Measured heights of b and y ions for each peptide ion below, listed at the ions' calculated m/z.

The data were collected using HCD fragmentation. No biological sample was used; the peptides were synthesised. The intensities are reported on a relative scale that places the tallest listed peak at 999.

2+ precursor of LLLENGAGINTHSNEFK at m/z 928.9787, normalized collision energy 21
227.175 154 b2+
294.181 214 y2+
624.299 272 y5+
694.831 251 y13++
711.404 161 b7+
759.353 325 y14++
761.358 125 y6+
815.895 999 y15++
855.926 184 b16++
976.448 380 y8+
1089.532 139 y9+
1146.554 428 y10+
1274.612 336 y12+
1388.655 341 y13+
1517.698 201 y14+
1563.776 182 b15+

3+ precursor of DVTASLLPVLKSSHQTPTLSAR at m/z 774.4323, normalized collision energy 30
175.119 22 y1+
215.103 159 b2+
246.156 7 y2+
316.150 114 b3+
322.690 2 y6++
333.188 22 y3+
373.214 34 y7++
387.187 36 b4+
437.243 3 y8++
446.272 4 y4+
474.219 52 b5+
505.773 11 y9++
547.320 4 y5+
549.289 7 y10++
587.304 32 b6+
592.805 14 y11++
644.373 122 y6+
656.852 59 y12++
700.388 24 b7+
713.394 91 y13++
724.909 3 b14++
745.420 88 y7+
762.928 23 y14++
788.938 4 b15++
811.455 999 y15++
867.997 291 y16++
873.479 75 y8+
924.539 114 y17++
968.055 272 y18++
995.054 14 b19++
1003.573 157 y19++
1010.538 46 y9+
1054.097 156 y20++
1097.570 37 y10+
1184.602 103 y11+
1312.697 43 y12+
1425.781 14 y13+
1524.849 3 y14+
1621.902 34 y15+

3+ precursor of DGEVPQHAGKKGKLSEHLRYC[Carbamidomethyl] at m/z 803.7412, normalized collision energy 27
179.048 70 y1+
302.098 474 b3+
401.167 110 b4+
498.213 40 y3+
498.219 40 b5+
611.297 64 y4+
631.819 34 y10++
723.397 124 b14++
788.425 91 y13++
823.943 117 y14++
831.434 61 b16++
892.473 151 y15++
956.502 63 y16++
956.505 63 b18++
964.431 106 y7+
1005.029 999 y17++
1054.563 59 y18++

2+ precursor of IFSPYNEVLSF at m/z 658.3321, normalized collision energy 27
166.086 674 y1+
253.118 999 y2+
261.160 168 b2+
348.192 81 b3+
366.202 73 y3+
722.351 34 b6+
851.393 238 b7+
950.462 318 b8+
968.472 40 y8+
1055.504 37 y9+
1063.546 150 b9+
1150.578 67 b10+

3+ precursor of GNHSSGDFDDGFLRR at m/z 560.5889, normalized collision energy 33
172.072 36 b2+
175.119 142 y1+
222.656 4 y3++
296.190 10 y4++
309.131 151 b3+
324.701 999 y5++
328.125 5 b7++
331.220 12 y2+
382.214 523 y6++
396.163 71 b4+
439.728 21 y7++
444.304 13 y3+
483.195 10 b5+
513.262 424 y8++
540.216 9 b6+
570.775 19 y9++
599.286 99 y10++
642.802 402 y11++
648.394 89 y5+
655.243 44 b7+
686.318 824 y12++
753.324 12 b14++
754.847 92 y13++
763.421 23 y6+
917.338 16 b9+
1032.365 19 b10+

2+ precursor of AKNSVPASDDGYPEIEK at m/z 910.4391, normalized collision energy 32
147.113 82 y1+
200.139 219 b2+
276.155 87 y2+
314.182 126 b3+
389.239 134 y3+
401.214 110 b4+
500.283 342 b5+
518.282 27 y4+
597.336 62 b6+
615.335 949 y5+
660.801 45 y12++
778.398 58 y6+
835.420 292 y7+
870.432 21 b9+
874.921 14 y16++
950.447 144 y8+
985.458 16 b10+
1065.474 61 y9+
1152.505 95 y10+
1205.543 41 b12+
1223.543 62 y11+
1302.596 98 b13+
1320.595 999 y12+
1419.664 33 y13+
1431.639 14 b14+
1506.696 35 y14+
1620.739 30 y15+

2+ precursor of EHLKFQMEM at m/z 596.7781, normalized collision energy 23
150.058 236 y1+
267.109 437 b2+
279.101 165 y2+
380.193 183 b3+
410.141 146 y3+
457.731 165 b7++
522.253 999 b8++
532.257 222 y8++
538.200 39 y4+
685.268 70 y5+
783.415 160 b6+
813.363 273 y6+
914.455 264 b7+
926.447 566 y7+
1043.498 187 b8+

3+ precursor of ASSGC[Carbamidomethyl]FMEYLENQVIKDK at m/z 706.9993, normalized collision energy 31
147.113 242 y1+
159.076 581 b2+
262.140 387 y2+
390.235 448 y3+
422.748 51 y7++
503.319 378 y4+
543.811 86 y9++
602.387 201 y5+
625.343 254 y10++
689.864 393 y11++
730.446 97 y6+
755.385 654 y12++
828.919 962 y13++
844.489 352 y7+
908.934 360 y14++
937.445 758 y15++
973.531 383 y8+
980.961 999 y16++
1024.477 158 y17++
1086.615 297 y9+
1249.679 225 y10+
1378.721 267 y11+
1509.762 117 y12+

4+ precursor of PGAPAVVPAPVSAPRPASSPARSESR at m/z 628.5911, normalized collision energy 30
155.081 112 b2+
175.119 19 y1+
226.119 184 b3+
262.151 48 y2+
297.154 16 y8+++
323.171 29 b4+
326.165 55 y9+++
394.208 61 b5+
493.277 71 b6+
584.643 62 y17+++
592.345 51 b7+
608.322 32 y18+++
640.673 999 y19+++
673.696 322 y20+++
706.719 98 y21+++
707.724 17 b23+++
730.398 96 y22+++
762.749 194 y23+++
786.428 19 y24+++
805.435 26 y25+++
876.461 40 y17++
911.980 17 y18++
960.506 160 y19++
1010.040 17 y20++
1059.574 60 y21++

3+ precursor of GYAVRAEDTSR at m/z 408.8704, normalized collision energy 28
175.119 25 y1+
182.103 1 y3++
221.092 79 b2+
262.151 7 y2+
292.129 12 b3+
309.672 1 b6++
363.199 78 y3+
391.198 1 b4+
417.707 36 y7++
467.241 186 y8++
478.226 17 y4+
502.760 999 y9++
525.746 1 b10++
547.299 1 b5+
584.291 6 y10++
607.268 5 y5+
618.336 1 b6+
678.305 14 y6+
747.378 1 b7+
862.405 1 b8+

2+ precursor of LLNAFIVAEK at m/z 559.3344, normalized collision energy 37
147.113 301 y1+
227.175 565 b2+
276.155 291 y2+
341.218 262 b3+
347.193 839 y3+
412.255 63 b4+
446.250 999 y8++
446.261 999 y4+
559.345 462 y5+
706.413 359 y6+
777.451 258 y7+
891.493 538 y8+
1004.578 131 y9+